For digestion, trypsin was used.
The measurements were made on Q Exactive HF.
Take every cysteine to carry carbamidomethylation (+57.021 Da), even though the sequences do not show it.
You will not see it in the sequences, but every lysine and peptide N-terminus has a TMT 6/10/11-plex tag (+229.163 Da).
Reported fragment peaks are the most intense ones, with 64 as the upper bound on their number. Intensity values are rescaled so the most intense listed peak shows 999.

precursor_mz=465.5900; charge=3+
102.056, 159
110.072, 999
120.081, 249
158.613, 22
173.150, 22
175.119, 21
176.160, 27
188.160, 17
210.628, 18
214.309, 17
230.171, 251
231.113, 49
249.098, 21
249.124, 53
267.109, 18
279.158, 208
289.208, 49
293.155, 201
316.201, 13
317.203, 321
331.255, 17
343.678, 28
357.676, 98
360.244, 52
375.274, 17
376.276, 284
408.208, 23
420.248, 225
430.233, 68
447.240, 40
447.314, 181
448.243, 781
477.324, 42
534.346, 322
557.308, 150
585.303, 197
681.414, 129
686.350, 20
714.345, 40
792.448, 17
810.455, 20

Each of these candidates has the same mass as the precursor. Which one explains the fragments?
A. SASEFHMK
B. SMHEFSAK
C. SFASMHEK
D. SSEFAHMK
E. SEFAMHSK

The answer is SMHEFSAK, option B. Matched ions (b and y): 2 for A, 11 for B, 2 for C, 2 for D and 2 for E.

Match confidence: 99%
Marked peaks:
| m/z | ion |
|---|---|
| 376.28 | y1 |
| 447.31 | y2 |
| 534.35 | y3 |
| 681.41 | y4 |
| 810.46 | y5 |
| 317.20 | b1 |
| 448.24 | b2 |
| 585.30 | b3 |
| 293.16 | b3^2 |
| 714.35 | b4 |
| 357.68 | b4^2 |
| 792.45 | y5-18 |
| 430.23 | b2-18 |
| 289.21 | a1 |
| 420.25 | a2 |
| 557.31 | a3 |
| 686.35 | a4 |
| 249.10 | HE-18 internal |
| 267.11 | HE internal |
| 102.06 | imm E |
| 110.07 | imm H |
| 120.08 | imm F |
| 230.17 | intact tag |